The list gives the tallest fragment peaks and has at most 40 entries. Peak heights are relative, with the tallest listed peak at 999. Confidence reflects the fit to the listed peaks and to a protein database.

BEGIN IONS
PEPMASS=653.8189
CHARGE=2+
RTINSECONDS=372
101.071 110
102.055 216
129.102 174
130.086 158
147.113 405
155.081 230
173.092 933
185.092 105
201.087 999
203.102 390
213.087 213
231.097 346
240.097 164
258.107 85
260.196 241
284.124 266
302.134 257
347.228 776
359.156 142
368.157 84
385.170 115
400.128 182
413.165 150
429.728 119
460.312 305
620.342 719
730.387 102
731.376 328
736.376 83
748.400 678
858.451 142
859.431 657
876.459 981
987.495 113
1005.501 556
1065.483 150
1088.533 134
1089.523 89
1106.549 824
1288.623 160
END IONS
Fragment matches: 147.11 -> y1, 260.20 -> y2, 347.23 -> y3, 460.31 -> y4, 620.34 -> y5, 748.40 -> y6, 876.46 -> y7, 1005.50 -> y8, 1106.55 -> y9, 201.09 -> b2, 302.13 -> b3, 129.10 -> y1-H2O, 130.09 -> y1-NH3, 730.39 -> y6-H2O, 731.38 -> y6-NH3, 858.45 -> y7-H2O, 859.43 -> y7-NH3, 429.73 -> y7-H2O^2+, 987.50 -> y8-H2O, 1088.53 -> y9-H2O, 1089.52 -> y9-NH3, 284.12 -> b3-H2O, 413.17 -> b4-H2O, 173.09 -> a2, 203.10 -> int(ET-CO), 213.09 -> int(ET-H2O), 231.10 -> int(ET), 240.10 -> int(EQ-H2O), 258.11 -> int(EQ), 359.16 -> int(TEQ), 101.07 -> Imm-Q, 102.06 -> Imm-E
Interpretation: AETEQQC(+57.02)LSLK (99%)
PTMs: carbamidomethylation on C7
Precursor mass error: -0.2 ppm
Matched intensity: 91%
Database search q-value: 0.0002
Residues whose order the peaks leave open: A1-E2

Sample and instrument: Sample conditions: material: cells. The protease used was trypsin. Run on Orbitrap Fusion Lumos.